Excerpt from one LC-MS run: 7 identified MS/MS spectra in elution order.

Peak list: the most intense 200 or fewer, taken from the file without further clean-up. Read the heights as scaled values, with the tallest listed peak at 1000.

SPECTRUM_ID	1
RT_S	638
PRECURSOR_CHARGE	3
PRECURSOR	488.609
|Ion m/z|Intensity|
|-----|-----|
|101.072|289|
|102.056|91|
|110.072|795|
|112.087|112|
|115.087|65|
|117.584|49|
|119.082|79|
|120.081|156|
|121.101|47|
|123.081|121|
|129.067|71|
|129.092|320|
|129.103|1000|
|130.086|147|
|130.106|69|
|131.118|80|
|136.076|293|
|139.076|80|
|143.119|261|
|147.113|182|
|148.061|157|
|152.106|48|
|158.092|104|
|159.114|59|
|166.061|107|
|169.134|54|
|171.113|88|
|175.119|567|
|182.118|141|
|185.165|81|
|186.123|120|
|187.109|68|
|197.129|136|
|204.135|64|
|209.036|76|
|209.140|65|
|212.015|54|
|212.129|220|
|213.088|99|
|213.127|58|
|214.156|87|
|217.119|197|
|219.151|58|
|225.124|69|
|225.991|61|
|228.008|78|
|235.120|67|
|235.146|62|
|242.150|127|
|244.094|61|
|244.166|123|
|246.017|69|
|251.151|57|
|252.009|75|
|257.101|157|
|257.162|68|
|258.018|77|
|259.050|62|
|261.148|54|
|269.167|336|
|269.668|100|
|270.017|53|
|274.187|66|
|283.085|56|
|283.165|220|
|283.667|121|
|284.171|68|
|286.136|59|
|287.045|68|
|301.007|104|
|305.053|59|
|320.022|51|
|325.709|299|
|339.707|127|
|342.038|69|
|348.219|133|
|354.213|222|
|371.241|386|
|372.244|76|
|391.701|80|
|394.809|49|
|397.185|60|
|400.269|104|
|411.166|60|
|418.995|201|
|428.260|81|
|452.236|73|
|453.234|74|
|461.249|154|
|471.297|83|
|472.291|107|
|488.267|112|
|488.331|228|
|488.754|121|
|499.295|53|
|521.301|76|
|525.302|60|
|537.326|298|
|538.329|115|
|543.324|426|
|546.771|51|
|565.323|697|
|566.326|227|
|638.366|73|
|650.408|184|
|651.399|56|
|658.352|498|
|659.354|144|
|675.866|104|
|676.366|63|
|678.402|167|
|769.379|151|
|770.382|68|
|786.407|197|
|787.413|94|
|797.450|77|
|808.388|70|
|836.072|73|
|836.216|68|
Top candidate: IGRTHLQDATPVR
Estimated confidence: 99%
Taxon: Nitrospira moscoviensis
Fragment assignments: imm. Q at 101.072, imm. H at 110.072, imm. R-17 at 112.087, a2 at 143.119, y1-17 at 158.092, b2 at 171.113, y1 at 175.119, y3(2+) at 186.123, y2-17 at 257.162, y2 at 274.187, b5(2+) at 283.165, b5(2+) isotope at 283.667, b5(2+) 2nd isotope at 284.171, b6(2+) at 339.707, y3-17 at 354.213, y3 at 371.241, y3 isotope at 372.244, a4 at 400.269, b4 at 428.260, GRTH internal at 452.236, b8(2+) at 461.249, y4 at 472.291, a5 at 537.326, a5 isotope at 538.329, y5 at 543.324, b5 at 565.323, b5 isotope at 566.326, a6 at 650.408, y6 at 658.352, y6 isotope at 659.354, y12(2+) at 675.866, y12(2+) isotope at 676.366, b6 at 678.402, y7-17 at 769.379, y7-17 isotope at 770.382, y7 at 786.407, y7 isotope at 787.413

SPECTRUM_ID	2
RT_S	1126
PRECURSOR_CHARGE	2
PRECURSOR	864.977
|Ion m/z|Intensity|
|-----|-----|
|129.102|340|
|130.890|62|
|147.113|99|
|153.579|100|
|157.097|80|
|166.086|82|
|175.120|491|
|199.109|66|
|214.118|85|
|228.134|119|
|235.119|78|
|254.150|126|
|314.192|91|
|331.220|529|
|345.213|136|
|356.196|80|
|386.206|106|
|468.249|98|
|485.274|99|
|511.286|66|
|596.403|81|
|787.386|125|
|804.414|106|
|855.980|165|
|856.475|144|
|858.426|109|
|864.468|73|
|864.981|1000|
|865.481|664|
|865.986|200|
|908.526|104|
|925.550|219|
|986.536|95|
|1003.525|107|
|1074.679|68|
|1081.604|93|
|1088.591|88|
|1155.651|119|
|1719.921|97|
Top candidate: GTLNVAAVKAPGFGDRR
Estimated confidence: 90%
Taxon: Nitrospira moscoviensis
Fragment assignments: y1 at 175.120, NV internal at 214.118, LN internal at 228.134, b3-18 at 254.150, y2-17 at 314.192, y2 at 331.220, NVAA internal at 356.196, b4 at 386.206, b5-17 at 468.249, b5 at 485.274, y7-17 at 787.386, y7 at 804.414, precursor-18(2+) at 855.980, precursor-18(2+) isotope at 856.475, y8-17 at 858.426, precursor(2+) at 864.981, precursor(2+) isotope at 865.481, precursor(2+) 2nd isotope at 865.986, b10-17 at 908.526, b10 at 925.550, y11-18 at 1155.651

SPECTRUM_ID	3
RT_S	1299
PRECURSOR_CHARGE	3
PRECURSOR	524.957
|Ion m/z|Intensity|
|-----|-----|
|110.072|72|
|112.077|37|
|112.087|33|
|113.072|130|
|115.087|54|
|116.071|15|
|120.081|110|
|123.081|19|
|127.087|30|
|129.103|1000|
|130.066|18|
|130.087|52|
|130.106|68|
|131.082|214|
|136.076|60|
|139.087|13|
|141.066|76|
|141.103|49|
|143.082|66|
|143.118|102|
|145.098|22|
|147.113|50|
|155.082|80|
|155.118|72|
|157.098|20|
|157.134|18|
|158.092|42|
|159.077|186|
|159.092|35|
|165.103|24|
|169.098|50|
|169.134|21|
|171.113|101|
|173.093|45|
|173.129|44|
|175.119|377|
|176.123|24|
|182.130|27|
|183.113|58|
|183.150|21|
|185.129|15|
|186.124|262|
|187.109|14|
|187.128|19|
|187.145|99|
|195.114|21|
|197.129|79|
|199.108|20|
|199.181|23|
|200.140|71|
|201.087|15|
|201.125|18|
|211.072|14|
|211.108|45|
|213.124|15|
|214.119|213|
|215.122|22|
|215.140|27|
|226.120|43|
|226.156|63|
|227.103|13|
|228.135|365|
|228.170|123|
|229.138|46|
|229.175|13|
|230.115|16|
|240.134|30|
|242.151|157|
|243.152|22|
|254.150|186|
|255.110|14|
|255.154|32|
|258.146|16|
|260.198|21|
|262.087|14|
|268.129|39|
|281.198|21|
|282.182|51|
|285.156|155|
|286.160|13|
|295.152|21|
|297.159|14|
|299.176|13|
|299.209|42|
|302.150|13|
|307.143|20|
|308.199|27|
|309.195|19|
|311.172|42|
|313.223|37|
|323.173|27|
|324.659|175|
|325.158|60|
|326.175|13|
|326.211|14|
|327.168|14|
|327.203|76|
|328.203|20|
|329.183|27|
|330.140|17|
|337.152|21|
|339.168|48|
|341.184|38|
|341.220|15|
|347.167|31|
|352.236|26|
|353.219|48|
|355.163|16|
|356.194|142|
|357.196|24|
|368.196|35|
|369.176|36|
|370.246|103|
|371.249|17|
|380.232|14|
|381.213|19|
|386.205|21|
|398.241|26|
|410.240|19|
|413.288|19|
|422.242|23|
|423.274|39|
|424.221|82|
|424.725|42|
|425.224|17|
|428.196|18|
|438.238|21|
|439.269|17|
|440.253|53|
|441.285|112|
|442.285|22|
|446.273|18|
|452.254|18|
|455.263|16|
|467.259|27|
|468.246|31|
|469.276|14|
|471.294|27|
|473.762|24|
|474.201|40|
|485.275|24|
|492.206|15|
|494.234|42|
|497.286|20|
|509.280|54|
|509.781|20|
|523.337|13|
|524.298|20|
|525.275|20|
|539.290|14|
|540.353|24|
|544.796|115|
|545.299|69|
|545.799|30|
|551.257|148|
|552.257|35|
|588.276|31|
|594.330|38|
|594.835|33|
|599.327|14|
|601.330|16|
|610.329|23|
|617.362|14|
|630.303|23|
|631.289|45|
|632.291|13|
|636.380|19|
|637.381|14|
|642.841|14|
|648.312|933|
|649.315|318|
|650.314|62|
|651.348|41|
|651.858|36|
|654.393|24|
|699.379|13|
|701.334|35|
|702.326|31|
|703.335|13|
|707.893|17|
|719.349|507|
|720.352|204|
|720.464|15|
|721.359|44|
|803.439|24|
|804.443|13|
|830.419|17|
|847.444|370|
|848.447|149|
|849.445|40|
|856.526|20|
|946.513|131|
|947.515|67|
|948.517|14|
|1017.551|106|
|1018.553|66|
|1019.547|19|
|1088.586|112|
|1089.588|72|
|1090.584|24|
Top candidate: GTLNVAAVKAPGFGDR
Estimated confidence: 99%
Taxon: Nitrospira moscoviensis
Fragment assignments: imm. R-17 at 112.087, AA-28 internal at 115.087, imm. F at 120.081, PG-28 internal at 127.087, a2 at 131.082, b2-18 at 141.066, AP-28 internal at 141.103, AA internal at 143.082, VA-28 internal at 143.118, PG internal at 155.082, y1-17 at 158.092, b2 at 159.077, AP internal at 169.098, VA internal at 171.113, y1 at 175.119, y1 isotope at 176.123, NV-28 internal at 186.124, NV-28 internal isotope at 187.128, TL-28 internal at 187.145, TL-18 internal at 197.129, KA internal at 200.140, NV internal at 214.119, NV internal isotope at 215.122, TL internal at 215.140, APG internal at 226.120, LN internal at 228.135, VK internal at 228.170, LN internal isotope at 229.138, VK internal isotope at 229.175, VAA internal at 242.151, VAA internal isotope at 243.152, b3-18 at 254.150, b3-18 isotope at 255.154, NVA internal at 285.156, NVA internal isotope at 286.160, AVK internal at 299.209, PGF internal at 302.150, TLN-18 internal at 311.172, y6(2+) at 324.659, y6(2+) isotope at 325.158, LNV internal at 327.203, TLN internal at 329.183, y3-17 at 330.140, VAAV internal at 341.220, y3 at 347.167, NVAA internal at 356.194, NVAA internal isotope at 357.196, b4-18 at 368.196, b4-17 at 369.176, AAVK internal at 370.246, AAVK internal isotope at 371.249, b4 at 386.205, LNVA internal at 398.241, y8(2+) at 424.221, y8(2+) isotope at 424.725, y8(2+) 2nd isotope at 425.224, b5-18 at 467.259, b5-17 at 468.246, y9(2+) at 473.762, PGFGD internal at 474.201, b5 at 485.275, y4 at 494.234, y10(2+) at 509.280, y10(2+) isotope at 509.781, b6-17 at 539.290, y11(2+) at 544.796, y11(2+) isotope at 545.299, y11(2+) 2nd isotope at 545.799, y5 at 551.257, y5 isotope at 552.257, y12(2+) at 594.330, y12(2+) isotope at 594.835, b7-17 at 610.329, y6-18 at 630.303, y6-17 at 631.289, y6-17 isotope at 632.291, y13-17(2+) at 642.841, y6 at 648.312, y6 isotope at 649.315, y6 2nd isotope at 650.314, y13(2+) at 651.348, y14-17(2+) at 699.379, y7-18 at 701.334, y7-17 at 702.326, y7-17 isotope at 703.335, y14(2+) at 707.893, y7 at 719.349, y7 isotope at 720.352, y7 2nd isotope at 721.359, y8-17 at 830.419, y8 at 847.444, y8 isotope at 848.447, y8 2nd isotope at 849.445, y9 at 946.513, y9 isotope at 947.515, y9 2nd isotope at 948.517, y10 at 1017.551, y10 isotope at 1018.553, y11 at 1088.586, y11 isotope at 1089.588, y11 2nd isotope at 1090.584

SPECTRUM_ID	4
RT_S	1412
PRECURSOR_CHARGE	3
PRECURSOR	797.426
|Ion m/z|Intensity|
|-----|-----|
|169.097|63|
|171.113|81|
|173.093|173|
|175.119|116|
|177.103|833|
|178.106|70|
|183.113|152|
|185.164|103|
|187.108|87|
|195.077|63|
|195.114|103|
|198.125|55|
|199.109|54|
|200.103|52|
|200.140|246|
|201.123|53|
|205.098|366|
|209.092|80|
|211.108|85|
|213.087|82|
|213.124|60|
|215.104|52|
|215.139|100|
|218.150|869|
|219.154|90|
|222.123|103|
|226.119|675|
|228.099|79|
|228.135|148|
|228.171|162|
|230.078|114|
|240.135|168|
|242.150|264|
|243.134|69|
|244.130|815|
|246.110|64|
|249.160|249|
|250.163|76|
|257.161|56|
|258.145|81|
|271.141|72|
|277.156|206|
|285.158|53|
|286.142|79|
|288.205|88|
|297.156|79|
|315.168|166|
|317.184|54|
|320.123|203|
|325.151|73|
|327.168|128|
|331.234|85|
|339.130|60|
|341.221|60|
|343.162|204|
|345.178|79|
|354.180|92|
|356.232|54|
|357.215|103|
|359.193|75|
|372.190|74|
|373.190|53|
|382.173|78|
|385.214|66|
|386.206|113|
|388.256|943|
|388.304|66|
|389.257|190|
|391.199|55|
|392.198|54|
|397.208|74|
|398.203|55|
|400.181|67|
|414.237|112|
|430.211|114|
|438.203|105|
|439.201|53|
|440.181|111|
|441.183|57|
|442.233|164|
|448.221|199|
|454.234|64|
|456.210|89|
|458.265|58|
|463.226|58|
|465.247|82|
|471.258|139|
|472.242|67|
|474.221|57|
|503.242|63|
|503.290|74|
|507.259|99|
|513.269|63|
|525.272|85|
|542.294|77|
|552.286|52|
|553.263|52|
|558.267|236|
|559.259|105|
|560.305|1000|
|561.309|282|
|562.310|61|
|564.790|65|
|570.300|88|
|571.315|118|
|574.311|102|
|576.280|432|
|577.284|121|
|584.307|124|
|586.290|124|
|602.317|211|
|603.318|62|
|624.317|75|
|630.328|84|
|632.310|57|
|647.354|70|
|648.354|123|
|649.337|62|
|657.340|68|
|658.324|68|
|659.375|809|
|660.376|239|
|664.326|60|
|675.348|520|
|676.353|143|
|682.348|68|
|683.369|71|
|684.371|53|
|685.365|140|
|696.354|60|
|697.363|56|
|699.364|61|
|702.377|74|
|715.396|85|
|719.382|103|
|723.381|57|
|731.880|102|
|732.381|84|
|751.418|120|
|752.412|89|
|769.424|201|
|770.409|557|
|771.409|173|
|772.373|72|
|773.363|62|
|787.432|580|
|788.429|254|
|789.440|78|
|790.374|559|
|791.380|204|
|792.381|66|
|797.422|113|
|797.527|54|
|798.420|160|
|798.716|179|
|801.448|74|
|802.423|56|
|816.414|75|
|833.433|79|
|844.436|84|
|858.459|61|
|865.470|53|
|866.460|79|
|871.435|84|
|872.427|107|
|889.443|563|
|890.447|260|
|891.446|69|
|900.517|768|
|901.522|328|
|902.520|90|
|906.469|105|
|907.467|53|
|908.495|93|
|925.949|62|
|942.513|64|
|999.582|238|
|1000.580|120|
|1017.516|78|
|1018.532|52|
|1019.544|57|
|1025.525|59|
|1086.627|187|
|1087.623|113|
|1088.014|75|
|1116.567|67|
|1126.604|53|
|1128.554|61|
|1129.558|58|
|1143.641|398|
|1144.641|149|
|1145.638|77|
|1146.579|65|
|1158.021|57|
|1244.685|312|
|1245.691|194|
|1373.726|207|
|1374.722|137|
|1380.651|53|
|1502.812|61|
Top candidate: GFDKQVDVKETGSVIQVGDGIAK
Estimated confidence: 99%
Taxon: Nitrospira moscoviensis
Fragment assignments: SV-18 internal at 169.097, GI internal at 171.113, a2 at 177.103, a2 isotope at 178.106, SV internal at 187.108, y2-18 at 200.140, y2-17 at 201.123, b2 at 205.098, VD internal at 215.104, y2 at 218.150, y2 isotope at 219.154, TGS-18 internal at 228.099, QV internal at 228.135, VK internal at 228.171, GDG internal at 230.078, KE-18 internal at 240.135, IQ internal at 242.150, DK internal at 244.130, TGS internal at 246.110, KQ internal at 257.161, KE internal at 258.145, QVG internal at 285.158, DGI internal at 286.142, b3 at 320.123, y3 at 331.234, VIQ internal at 341.221, QVD internal at 343.162, TGSV internal at 345.178, KQV internal at 356.232, VKE internal at 357.215, KET internal at 359.193, DKQ internal at 372.190, y8-18(2+) at 385.214, y4 at 388.256, y4 isotope at 389.257, FDK internal at 391.199, QVGD internal at 400.181, b4-18 at 430.211, QVDV internal at 442.233, b4 at 448.221, VKET internal at 458.265, DKQV internal at 471.258, DVKE internal at 472.242, y6-18 at 542.294, b5-18 at 558.267, y6 at 560.305, y6 isotope at 561.309, y6 2nd isotope at 562.310, b10-18(2+) at 564.790, b5 at 576.280, b5 isotope at 577.284, b11(2+) at 624.317, a6 at 647.354, b6-18 at 657.340, b6-17 at 658.324, y7 at 659.375, y7 isotope at 660.376, b6 at 675.348, b6 isotope at 676.353, y15(2+) at 751.418, y8-18 at 769.424, y8-17 at 770.409, y8-17 isotope at 771.409, y8 at 787.432, y8 isotope at 788.429, b7 at 790.374, b7 isotope at 791.380, b7 2nd isotope at 792.381, precursor(3+) at 797.422, b15(2+) at 802.423, y17(2+) at 858.459, b16(2+) at 866.460, b8-18 at 871.435, b8 at 889.443, b8 isotope at 890.447, b8 2nd isotope at 891.446, y9 at 900.517, y9 isotope at 901.522, y9 2nd isotope at 902.520, y10 at 999.582, y10 isotope at 1000.580, y11 at 1086.627, y11 isotope at 1087.623, y12-17 at 1126.604, y12 at 1143.641, y12 isotope at 1144.641, y12 2nd isotope at 1145.638, b10 at 1146.579, y13 at 1244.685, y13 isotope at 1245.691, y14 at 1373.726, y14 isotope at 1374.722

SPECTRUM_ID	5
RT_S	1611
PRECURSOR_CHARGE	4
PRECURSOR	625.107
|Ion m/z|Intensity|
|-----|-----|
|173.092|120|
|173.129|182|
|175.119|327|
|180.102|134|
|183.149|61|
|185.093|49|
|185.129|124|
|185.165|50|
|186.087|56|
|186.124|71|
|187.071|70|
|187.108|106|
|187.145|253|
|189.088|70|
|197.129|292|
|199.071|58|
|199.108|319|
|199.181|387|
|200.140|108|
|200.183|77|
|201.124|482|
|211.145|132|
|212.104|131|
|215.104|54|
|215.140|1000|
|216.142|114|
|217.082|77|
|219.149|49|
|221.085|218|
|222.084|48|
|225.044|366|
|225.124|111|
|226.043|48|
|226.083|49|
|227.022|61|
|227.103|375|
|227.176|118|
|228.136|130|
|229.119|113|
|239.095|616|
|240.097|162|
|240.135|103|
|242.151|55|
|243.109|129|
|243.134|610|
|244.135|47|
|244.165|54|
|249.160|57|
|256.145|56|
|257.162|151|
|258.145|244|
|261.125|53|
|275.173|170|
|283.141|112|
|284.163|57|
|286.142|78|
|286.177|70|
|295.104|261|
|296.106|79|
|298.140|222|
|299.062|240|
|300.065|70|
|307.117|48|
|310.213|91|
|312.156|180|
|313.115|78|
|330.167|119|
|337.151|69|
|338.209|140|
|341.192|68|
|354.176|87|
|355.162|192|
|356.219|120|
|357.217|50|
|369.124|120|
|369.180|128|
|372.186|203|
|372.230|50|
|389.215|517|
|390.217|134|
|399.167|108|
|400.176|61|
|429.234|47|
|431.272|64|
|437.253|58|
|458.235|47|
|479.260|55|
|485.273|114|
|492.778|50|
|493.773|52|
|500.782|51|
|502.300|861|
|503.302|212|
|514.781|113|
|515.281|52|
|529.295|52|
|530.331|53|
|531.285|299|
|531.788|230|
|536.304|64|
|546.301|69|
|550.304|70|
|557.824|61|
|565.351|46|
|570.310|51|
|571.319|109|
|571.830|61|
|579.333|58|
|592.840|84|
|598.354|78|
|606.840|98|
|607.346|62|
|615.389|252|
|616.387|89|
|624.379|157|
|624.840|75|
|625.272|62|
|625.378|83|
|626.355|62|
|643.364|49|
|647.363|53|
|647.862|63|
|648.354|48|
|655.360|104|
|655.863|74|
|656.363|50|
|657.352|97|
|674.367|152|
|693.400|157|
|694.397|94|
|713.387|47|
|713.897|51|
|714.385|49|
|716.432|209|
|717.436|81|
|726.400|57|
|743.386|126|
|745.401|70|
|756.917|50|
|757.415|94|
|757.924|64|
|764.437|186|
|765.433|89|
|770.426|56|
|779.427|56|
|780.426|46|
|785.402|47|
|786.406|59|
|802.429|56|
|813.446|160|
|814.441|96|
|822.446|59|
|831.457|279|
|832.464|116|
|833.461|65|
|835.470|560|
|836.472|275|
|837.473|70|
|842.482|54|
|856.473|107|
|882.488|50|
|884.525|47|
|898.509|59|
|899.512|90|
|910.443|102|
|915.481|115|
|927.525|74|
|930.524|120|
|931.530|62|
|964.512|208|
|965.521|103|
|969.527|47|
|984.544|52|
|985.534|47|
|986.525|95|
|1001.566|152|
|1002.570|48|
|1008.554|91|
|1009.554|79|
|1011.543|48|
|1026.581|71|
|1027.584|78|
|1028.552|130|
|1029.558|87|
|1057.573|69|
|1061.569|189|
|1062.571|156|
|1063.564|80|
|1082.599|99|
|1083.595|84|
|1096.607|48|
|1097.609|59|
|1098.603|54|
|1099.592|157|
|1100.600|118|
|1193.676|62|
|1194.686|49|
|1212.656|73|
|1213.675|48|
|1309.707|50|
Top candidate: ELIIGDRQTGKTAIAVDTIINQK
Estimated confidence: 90%
Taxon: Nitrospira moscoviensis
Fragment assignments: a2 at 215.140, a2 isotope at 216.142, b2-18 at 225.124, b2 at 243.134, b2 isotope at 244.135, y2-18 at 257.162, y2-17 at 258.145, y2 at 275.173, IGD internal at 286.142, TAI internal at 286.177, DTI-18 internal at 312.156, DTI internal at 330.167, b3-18 at 338.209, b3 at 356.219, TAIA internal at 357.217, y3-17 at 372.186, y3 at 389.215, y3 isotope at 390.217, VDTI internal at 429.234, y4-17 at 485.273, y9-17(2+) at 492.778, y4 at 502.300, y4 isotope at 503.302, y20(4+) at 536.304, y10(2+) at 557.824, y5-17 at 598.354, y5 at 615.389, y5 isotope at 616.387, b12-18(2+) at 647.862, b12-17(2+) at 648.354, y6 at 716.432, y6 isotope at 717.436, y7-18 at 813.446, y7 at 831.457, y7 isotope at 832.464, y7 2nd isotope at 833.461, b17-18(2+) at 882.488, y8 at 930.524, y8 isotope at 931.530, y9-17 at 984.544, y9 at 1001.566, y9 isotope at 1002.570, b9-18 at 1008.554, b9-18 isotope at 1009.554, b11-18 at 1193.676, b11-18 isotope at 1194.686

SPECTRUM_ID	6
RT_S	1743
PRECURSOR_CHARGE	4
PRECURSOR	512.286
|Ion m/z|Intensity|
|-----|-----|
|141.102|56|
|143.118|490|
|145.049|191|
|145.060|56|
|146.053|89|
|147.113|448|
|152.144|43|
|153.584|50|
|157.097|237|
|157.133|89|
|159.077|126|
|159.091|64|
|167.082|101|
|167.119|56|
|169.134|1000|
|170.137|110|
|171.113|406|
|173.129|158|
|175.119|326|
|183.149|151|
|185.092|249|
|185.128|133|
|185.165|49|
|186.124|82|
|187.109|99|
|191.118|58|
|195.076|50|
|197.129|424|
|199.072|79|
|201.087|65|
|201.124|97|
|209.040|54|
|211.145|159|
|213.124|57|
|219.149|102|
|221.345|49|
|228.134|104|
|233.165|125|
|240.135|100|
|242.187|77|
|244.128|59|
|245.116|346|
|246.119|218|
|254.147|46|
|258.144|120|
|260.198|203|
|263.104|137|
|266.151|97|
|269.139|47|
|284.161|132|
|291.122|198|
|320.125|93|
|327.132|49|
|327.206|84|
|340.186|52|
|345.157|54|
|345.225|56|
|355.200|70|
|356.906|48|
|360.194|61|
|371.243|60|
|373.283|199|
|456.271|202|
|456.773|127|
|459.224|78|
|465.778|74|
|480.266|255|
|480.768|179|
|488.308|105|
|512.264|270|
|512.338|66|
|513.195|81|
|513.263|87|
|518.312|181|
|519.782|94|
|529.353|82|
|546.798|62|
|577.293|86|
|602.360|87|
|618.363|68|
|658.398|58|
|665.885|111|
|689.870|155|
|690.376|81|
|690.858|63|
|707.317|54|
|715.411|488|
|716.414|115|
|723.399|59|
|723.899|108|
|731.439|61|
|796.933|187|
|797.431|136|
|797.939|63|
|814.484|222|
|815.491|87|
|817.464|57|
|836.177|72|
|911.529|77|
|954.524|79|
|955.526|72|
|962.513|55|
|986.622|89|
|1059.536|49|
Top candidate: VASPVFDGASEKEIKDLLK
Estimated confidence: 99%
Taxon: Nitrospira moscoviensis
Fragment assignments: a2 at 143.118, y1 at 147.113, b2 at 171.113, b3-18 at 240.135, y2-18 at 242.187, b3 at 258.144, y2 at 260.198, SPV-18 internal at 266.151, SPV internal at 284.161, FDG internal at 320.125, a4 at 327.206, b4 at 355.200, y3 at 373.283, PVFD internal at 459.224, y4 at 488.308, y12(2+) at 665.885, y13(2+) at 723.399, y14(2+) at 796.933, y14(2+) isotope at 797.431, y14(2+) 2nd isotope at 797.939, y8 at 986.622

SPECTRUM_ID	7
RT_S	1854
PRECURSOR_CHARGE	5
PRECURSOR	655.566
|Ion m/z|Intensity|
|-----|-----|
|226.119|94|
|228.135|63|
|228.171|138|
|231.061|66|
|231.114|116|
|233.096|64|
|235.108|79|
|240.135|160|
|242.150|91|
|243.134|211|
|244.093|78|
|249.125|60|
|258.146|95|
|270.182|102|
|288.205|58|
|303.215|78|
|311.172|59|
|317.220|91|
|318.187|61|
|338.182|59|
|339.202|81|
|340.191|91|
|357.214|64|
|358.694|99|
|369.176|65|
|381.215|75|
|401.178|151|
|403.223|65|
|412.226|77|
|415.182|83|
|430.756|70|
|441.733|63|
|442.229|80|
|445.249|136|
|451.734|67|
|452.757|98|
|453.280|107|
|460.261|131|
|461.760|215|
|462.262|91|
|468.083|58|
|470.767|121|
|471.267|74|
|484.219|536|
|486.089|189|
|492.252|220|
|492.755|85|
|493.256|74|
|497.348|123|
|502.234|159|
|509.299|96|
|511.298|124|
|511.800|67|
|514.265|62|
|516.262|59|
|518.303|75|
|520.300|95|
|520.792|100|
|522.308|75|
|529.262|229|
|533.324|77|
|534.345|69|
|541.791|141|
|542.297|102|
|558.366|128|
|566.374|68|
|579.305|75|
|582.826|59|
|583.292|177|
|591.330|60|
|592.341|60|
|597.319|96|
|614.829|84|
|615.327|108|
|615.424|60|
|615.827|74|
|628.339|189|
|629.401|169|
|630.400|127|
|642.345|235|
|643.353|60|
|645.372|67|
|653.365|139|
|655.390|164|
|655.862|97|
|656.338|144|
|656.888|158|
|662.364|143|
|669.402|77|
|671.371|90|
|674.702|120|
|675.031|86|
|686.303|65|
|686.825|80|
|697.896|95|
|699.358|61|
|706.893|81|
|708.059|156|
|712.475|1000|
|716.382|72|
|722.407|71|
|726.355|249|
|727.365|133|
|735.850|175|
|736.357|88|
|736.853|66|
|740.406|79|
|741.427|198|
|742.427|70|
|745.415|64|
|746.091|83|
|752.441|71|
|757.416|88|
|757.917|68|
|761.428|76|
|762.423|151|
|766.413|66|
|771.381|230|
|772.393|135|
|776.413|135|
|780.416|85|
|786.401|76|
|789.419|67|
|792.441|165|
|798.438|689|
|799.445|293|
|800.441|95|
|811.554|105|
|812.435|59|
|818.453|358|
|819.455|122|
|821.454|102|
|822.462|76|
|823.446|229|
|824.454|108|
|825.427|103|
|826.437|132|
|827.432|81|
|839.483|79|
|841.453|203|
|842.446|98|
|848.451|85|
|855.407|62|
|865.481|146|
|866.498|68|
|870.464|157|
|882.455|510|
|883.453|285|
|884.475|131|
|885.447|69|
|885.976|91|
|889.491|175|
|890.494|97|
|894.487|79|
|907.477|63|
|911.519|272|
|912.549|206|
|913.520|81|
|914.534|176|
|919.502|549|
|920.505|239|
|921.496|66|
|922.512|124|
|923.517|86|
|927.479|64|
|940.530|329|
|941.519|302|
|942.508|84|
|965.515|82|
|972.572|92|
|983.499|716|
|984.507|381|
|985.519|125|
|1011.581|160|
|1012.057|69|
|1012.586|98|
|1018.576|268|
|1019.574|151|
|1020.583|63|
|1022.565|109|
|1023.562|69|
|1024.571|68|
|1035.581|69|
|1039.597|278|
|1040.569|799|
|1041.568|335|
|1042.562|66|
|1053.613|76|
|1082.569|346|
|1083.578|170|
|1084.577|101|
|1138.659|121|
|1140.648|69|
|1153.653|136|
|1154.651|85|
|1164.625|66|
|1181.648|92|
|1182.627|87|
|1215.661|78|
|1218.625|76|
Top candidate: GIVKVGDEIEIVGLRPTQSTVVTGVEM[+15.9949]FRK
Estimated confidence: 99%
Taxon: Nitrospira moscoviensis
Fragment assignments: VTG-18 internal at 240.135, VTG internal at 258.146, b3 at 270.182, y2 at 303.215, VVTG internal at 357.214, GDEI internal at 415.182, y7(2+) at 441.733, y8(2+) at 492.252, y8(2+) isotope at 492.755, y8(2+) 2nd isotope at 493.256, b5 at 497.348, b10(2+) at 520.792, y4-64 at 533.324, y9(2+) at 541.791, y9(2+) isotope at 542.297, y4-18 at 579.305, y10(2+) at 591.330, y4 at 597.319, y5-64 at 662.364, b7 at 669.402, y18(3+) at 674.702, y18(3+) isotope at 675.031, y5 at 726.355, y5 isotope at 727.365, y20(3+) at 745.415, b8-18 at 780.416, b8 at 798.438, b8 isotope at 799.445, b8 2nd isotope at 800.441, y7-64 at 818.453, y7-64 isotope at 819.455, y6 at 825.427, y15(2+) at 848.451, y7 at 882.455, y7 isotope at 883.453, b9-17 at 894.487, y24(3+) at 907.477, b9 at 911.519, y8-64 at 919.502, y8-64 isotope at 920.505, y8 at 983.499, y8 isotope at 984.507, y8 2nd isotope at 985.519, y9-64 at 1018.576, y9-64 isotope at 1019.574, y9-64 2nd isotope at 1020.583, b10-18 at 1022.565, b10-18 isotope at 1023.562, b10-18 2nd isotope at 1024.571, b10 at 1040.569, b10 isotope at 1041.568, y9 at 1082.569, y9 isotope at 1083.578, y9 2nd isotope at 1084.577, b11 at 1153.653, b11 isotope at 1154.651, y10-17 at 1164.625, y10 at 1181.648

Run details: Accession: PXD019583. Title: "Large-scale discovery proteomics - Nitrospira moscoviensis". This one is from Nitrospira moscoviensis. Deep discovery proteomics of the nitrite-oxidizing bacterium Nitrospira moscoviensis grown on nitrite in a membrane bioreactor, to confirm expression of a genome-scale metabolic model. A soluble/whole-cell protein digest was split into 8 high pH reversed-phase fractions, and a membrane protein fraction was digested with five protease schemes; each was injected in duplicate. The sample: strain: M-1; genome: NZ_CP011801.1; material: cells; medium: NOB mineral salts medium with nitrite; setting: membrane bioreactor, steady state; extract: membrane protein fraction (DDM solubilised). Digestion: trypsin. The peptides were measured on Q Exactive.